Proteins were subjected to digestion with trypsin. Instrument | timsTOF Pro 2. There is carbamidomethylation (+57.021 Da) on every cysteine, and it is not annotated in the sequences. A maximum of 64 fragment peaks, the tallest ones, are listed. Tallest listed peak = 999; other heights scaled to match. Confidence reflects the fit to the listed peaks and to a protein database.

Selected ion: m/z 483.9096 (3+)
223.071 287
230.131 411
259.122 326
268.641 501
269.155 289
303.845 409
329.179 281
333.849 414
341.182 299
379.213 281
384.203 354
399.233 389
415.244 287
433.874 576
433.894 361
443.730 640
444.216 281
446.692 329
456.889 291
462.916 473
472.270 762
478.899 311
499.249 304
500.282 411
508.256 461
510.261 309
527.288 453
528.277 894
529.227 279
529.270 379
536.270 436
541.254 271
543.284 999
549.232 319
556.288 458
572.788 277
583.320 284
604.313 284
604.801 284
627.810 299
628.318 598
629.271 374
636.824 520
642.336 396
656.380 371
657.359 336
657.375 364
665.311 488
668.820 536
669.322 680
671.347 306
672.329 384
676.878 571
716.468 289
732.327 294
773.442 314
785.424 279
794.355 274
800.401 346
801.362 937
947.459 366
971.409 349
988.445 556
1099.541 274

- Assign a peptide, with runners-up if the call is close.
  1. IEREKEELM[Oxidation]EK, 99%

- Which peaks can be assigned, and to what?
  b_4 at 528.28; y_10^2+ iso1 at 669.32; y_10^2+ at 668.82; y_10-64^2+ at 636.82; y_4^2+ at 268.64; y_5 at 665.31; y_4 at 536.27; a_4 at 500.28; b_3 at 399.23; b_5 at 656.38; b_6-18^2+ at 384.20; b_4-18 at 510.26; y_9^2+ at 604.31; b_6 at 785.42; y_6 at 794.36

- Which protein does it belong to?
  Moesin (Msn, P26041), residues 340 to 350.

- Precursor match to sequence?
  The m/z calculates to 483.9133, so the error is -7.7 ppm.

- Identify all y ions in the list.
  y4, y5, y6, y9 and y10.